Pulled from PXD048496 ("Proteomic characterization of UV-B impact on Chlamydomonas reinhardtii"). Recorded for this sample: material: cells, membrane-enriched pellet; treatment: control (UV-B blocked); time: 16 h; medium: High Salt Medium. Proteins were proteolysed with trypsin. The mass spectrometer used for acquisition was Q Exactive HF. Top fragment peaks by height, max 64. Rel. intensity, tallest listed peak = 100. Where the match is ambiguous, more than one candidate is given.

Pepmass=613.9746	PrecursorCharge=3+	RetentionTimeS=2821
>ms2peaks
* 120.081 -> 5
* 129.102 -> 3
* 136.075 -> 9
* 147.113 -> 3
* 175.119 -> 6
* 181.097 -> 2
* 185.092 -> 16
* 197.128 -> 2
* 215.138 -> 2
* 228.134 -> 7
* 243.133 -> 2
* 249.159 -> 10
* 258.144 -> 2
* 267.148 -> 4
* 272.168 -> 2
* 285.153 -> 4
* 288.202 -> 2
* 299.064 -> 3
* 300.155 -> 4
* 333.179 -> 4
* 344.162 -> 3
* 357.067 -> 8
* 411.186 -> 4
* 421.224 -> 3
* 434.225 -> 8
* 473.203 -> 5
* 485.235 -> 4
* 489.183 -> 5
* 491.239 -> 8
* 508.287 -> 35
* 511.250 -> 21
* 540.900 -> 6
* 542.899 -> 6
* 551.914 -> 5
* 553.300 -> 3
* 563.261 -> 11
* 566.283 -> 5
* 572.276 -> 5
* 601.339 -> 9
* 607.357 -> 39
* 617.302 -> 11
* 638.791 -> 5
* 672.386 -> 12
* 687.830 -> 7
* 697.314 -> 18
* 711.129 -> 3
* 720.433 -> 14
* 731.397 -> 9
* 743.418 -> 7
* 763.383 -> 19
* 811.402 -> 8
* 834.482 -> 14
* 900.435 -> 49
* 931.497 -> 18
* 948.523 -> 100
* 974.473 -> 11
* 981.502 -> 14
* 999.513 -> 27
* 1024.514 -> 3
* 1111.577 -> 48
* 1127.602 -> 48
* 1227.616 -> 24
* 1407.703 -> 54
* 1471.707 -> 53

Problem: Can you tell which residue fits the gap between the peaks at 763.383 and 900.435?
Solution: Here the gap is 137.052, a match for histidine (H) with its residue mass of 137.059.

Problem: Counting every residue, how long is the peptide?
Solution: Its length is 17 residues.

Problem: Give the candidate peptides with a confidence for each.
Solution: (ac)-AAAIPM(ox)VEVHSIETGEK [0.99]

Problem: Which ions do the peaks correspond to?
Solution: y13-CH4SO = 1407.703 | y13 = 1471.707 | y8 = 900.435 | y9 = 999.513 | y11 = 1227.616 | y7 = 763.383 | b2 = 185.092 | y9-H2O = 981.502 | y5 = 563.261 | y4 = 434.225 | y12^2 = 687.830 | a3 = 228.134 | int PM(ox)VE = 473.203 | int PM(ox)VEV = 572.276 | y3 = 333.179 | y1-H2O = 129.102 | int PM(ox)V = 344.162 | y1 = 147.113 | y2-H2O = 258.144
Another precursor seems to contribute: IYNNLVGYIR [z=2] - y1 = 175.119 | y2 = 288.202 | y4 = 508.287 | y5 = 607.357 | y7 = 834.482 | y8 = 948.523